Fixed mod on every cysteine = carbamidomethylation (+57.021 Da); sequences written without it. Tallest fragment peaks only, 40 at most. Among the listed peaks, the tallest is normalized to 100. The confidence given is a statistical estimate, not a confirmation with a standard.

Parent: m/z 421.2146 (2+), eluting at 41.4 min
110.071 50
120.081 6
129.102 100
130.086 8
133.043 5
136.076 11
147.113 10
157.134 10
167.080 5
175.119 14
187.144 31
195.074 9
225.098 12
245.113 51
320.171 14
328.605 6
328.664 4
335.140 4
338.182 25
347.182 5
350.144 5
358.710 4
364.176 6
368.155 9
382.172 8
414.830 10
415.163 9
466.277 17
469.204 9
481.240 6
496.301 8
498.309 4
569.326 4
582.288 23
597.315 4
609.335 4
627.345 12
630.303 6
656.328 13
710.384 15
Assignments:
245.113,y2 +PE
382.172,y3 +H
469.204,y4 +S
582.288,y5 +L
710.384,y6 +K
597.315,b5
347.182,y6-NH3^2
569.326,a5
320.171,internal-LSH-H2O
338.182,internal-LSH
466.277,internal-KLSH
110.071,imm. H
Proposed sequence: MKLSHPE
Confidence: 0.99
Mods: none; Formula: C36H60N10O11S; Monoisotopic mass: 840.4164 Da; Precursor error: -2.0 ppm; Protein: Lysosomal dipeptide transporter MFSD1 (Mfsd1, Q9DC37); Protein positions: 458-464; Taxon: Mus musculus; Precursor neutral mass: 840.415 Da

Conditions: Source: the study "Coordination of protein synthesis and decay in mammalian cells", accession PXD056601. The sample was sourced from Mus musculus. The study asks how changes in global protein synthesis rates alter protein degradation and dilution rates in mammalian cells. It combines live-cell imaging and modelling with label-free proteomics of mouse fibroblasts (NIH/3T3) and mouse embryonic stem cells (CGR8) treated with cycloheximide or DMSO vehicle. Protease used: trypsin. MS/MS on Orbitrap Exploris 480, fragmentation by HCD.